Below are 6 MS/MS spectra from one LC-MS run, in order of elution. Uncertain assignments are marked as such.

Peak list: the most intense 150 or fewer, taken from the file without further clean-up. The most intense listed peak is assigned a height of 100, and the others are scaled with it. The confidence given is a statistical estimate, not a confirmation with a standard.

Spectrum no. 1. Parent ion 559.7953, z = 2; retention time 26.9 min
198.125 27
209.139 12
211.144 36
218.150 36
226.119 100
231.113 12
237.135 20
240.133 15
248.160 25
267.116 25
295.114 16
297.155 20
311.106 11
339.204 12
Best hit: IPQAAEYQAK
Confidence: 0.30
Also possible: another sequence or form (0.70)
Precursor neutral mass: 1117.576 Da
Peak annotations: 211.144 = b2, 218.150 = y2, 297.155 = internal PQA, 339.204 = b3

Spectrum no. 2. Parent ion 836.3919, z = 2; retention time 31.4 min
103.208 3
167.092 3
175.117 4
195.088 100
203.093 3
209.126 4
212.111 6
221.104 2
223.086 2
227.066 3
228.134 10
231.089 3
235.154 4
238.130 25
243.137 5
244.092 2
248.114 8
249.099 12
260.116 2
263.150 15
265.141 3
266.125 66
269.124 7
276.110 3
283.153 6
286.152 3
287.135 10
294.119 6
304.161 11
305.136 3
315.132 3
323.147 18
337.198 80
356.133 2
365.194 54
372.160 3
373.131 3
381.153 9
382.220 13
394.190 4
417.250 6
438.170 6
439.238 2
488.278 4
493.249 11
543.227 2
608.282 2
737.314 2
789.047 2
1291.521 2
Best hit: VAGHQDEFGNEALQ[+0.9840]R
Confidence: 0.85
Also possible: VAGHQDEFGNEALQR[+0.9840] (0.10)
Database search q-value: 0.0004
Protein match: Hemoglobin subunit alpha-D (HBA1, A0A1V0ENL2)
Protein positions: 17-31
Precursor neutral mass: 1670.769 Da
Order not shown by the fragments: V1-G3, F8-E11
Peak annotations (top candidate): 175.117 = y1, 228.134 = b3, 266.125 = internal AGH, 286.152 = y2-H2O, 287.135 = y2-NH3, 304.161 = y2, 323.147 = internal GHQ, 337.198 = a4, 365.194 = b4, 373.131 = internal QDE, 381.153 = internal HQD, 417.250 = y3, 438.170 = internal GHQD, 488.278 = y4, 493.249 = b5, 608.282 = b6, 737.314 = b7

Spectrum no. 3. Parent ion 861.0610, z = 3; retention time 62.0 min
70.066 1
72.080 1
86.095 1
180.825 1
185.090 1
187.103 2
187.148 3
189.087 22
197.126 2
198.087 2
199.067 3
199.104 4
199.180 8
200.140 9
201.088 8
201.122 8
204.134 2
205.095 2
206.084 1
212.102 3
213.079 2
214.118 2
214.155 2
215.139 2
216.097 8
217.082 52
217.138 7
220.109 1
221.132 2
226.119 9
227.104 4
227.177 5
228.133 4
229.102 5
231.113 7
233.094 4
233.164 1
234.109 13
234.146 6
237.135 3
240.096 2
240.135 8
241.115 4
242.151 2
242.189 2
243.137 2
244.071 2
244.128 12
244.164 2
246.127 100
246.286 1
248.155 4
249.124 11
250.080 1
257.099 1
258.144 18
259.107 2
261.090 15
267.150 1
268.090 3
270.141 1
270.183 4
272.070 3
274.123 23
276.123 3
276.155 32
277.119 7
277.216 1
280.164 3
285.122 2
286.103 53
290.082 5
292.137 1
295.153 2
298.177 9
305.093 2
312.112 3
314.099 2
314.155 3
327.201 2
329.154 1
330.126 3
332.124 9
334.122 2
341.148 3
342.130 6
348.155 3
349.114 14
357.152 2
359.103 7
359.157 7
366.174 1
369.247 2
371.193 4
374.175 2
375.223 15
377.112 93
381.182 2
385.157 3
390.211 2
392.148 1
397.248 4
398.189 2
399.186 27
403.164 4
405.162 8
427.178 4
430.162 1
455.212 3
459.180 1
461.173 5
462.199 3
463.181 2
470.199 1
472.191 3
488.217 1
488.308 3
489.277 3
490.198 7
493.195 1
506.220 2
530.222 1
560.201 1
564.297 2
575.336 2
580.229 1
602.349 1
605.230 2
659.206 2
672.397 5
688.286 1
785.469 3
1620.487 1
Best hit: SQ[+0.9840]C[+57.0215]IMEAEFDDKPEDLPSLVEK
Confidence: 0.90
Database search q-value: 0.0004
Protein match: Albumin (LOC106041911, A0A8B9EC57)
Protein positions: 315-336
Precursor neutral mass: 2580.161 Da
Order not shown by the fragments: S1-Q2, M5-D15, E21-K22
Peak annotations: 70.066 = imm. P, 72.080 = imm. V, 86.095 = imm. L/I, 189.087 = a2, 199.067 = b2-H2O, 217.082 = b2, 258.144 = y2-H2O, 276.155 = y2, 280.164 = internal LPS-H2O, 298.177 = internal LPS, 330.126 = internal EAE, 342.130 = internal PED, 348.155 = internal AEF, 349.114 = a3, 359.103 = b3-H2O, 359.157 = internal DDK, 374.175 = internal IME, 375.223 = y3, 377.112 = b3, 392.148 = internal EFD, 403.164 = internal Q[+0.9840]C[+57.0215]I, 405.162 = internal C[+57.0215]IM, 455.212 = internal PEDL, 462.199 = a4, 463.181 = internal AEFD, 472.191 = b4-H2O, 488.308 = y4, 490.198 = b4, 506.220 = internal FDDK, 575.336 = y5, 672.397 = y6, 785.469 = y7

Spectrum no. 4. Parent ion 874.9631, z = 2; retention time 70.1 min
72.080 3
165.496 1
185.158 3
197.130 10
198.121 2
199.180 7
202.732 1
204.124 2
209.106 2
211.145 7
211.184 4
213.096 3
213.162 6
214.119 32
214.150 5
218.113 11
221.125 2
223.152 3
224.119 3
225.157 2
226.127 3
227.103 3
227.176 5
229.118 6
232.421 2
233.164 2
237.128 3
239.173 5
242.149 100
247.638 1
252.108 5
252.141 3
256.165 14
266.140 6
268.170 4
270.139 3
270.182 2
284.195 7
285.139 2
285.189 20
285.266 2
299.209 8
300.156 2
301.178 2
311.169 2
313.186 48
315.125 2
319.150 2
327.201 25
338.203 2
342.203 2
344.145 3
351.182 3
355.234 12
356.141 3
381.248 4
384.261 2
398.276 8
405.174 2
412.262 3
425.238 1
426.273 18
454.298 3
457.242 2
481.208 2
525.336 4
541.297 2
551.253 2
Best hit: no peptide assigned
Precursor neutral mass: 1747.912 Da

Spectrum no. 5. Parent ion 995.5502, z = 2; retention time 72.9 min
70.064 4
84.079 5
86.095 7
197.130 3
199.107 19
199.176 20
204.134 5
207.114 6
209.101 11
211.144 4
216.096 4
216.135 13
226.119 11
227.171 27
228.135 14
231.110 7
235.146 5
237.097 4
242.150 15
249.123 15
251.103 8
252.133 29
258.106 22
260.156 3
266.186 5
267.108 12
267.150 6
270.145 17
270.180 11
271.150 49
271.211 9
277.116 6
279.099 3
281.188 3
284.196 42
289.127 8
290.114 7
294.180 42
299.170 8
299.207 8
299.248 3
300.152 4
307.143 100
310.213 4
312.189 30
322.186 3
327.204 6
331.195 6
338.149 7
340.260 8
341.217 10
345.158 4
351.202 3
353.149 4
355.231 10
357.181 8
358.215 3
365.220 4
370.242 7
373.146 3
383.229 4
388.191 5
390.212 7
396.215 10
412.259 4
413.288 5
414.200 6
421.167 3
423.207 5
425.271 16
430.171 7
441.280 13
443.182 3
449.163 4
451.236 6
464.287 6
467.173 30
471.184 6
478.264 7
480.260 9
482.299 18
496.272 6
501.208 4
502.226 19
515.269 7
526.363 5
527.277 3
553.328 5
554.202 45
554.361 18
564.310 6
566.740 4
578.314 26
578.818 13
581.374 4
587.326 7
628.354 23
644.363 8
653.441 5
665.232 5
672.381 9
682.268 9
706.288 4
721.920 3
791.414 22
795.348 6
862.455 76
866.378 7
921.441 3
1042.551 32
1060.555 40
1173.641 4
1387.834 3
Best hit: KVAAALVEAVNHIDDIAGAL
Confidence: 0.35
Also possible: another sequence or form (0.65)
Precursor neutral mass: 1989.086 Da
Peak annotations: 84.079 = imm. K-NH3, 86.095 = imm. L/I, 211.144 = b2-NH3, 242.150 = y3-H2O, 260.156 = y3, 271.211 = a3, 299.207 = b3, 331.195 = y4, 370.242 = b4, 413.288 = a5, 441.280 = b5, 554.361 = b6, 653.441 = b7

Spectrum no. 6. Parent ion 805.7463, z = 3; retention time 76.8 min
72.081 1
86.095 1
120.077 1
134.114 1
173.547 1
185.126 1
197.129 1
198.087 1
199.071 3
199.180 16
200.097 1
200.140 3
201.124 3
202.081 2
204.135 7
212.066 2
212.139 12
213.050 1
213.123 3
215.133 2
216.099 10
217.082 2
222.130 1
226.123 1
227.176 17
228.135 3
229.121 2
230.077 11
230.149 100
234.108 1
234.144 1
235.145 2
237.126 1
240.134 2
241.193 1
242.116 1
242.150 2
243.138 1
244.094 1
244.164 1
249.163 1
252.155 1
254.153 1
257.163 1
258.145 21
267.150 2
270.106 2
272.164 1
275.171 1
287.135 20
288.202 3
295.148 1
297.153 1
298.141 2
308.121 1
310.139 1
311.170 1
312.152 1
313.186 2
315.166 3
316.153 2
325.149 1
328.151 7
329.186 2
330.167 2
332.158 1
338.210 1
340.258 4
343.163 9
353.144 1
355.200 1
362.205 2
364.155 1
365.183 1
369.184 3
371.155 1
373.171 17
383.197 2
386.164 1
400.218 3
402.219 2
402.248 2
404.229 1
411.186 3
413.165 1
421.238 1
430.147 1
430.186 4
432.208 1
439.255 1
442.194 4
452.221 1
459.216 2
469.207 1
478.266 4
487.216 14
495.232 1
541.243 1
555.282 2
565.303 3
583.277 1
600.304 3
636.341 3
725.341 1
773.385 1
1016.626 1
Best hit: [+57.0215]-SLDNISQALSELSNLHAYNLR
Confidence: 0.35
Also possible: another sequence or form (0.65)
Precursor neutral mass: 2414.217 Da
Peak annotations: 86.095 = imm. L/I, 198.087 = internal SQ-H2O, 199.071 = internal SE-H2O, 200.140 = internal NI-CO, 201.124 = internal IS, 202.081 = internal SN, 216.099 = internal SQ, 217.082 = internal SE, 228.135 = internal NI, 230.077 = internal DN, 230.149 = a2, 240.134 = b2-H2O, 258.145 = b2, 287.135 = internal SQA, 288.202 = y2, 297.153 = internal NIS-H2O, 312.152 = internal LSE-H2O, 313.186 = internal QAL, 315.166 = internal NIS, 330.167 = internal LSE, 343.163 = internal LDN, 373.171 = b3, 400.218 = internal ISQA, 402.248 = y3, 469.207 = b4-H2O, 487.216 = b4, 565.303 = y4, 583.277 = b5-NH3, 600.304 = b5, 636.341 = y5

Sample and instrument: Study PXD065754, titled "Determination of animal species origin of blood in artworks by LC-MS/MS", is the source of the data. The study identifies species-specific tryptic peptides of blood proteins from seven animal species (cat, cow, dog, goose, hen, human, pig) to determine the animal origin of blood used in artworks. Reference blood samples, model blood coatings and samples from lacquer artworks were digested and analysed by LC-MS/MS. Reference samples were each measured three times. Experimental condition: extract: tryptic peptide digest. Digestion protease: trypsin. The spectra were recorded on timsTOF HT.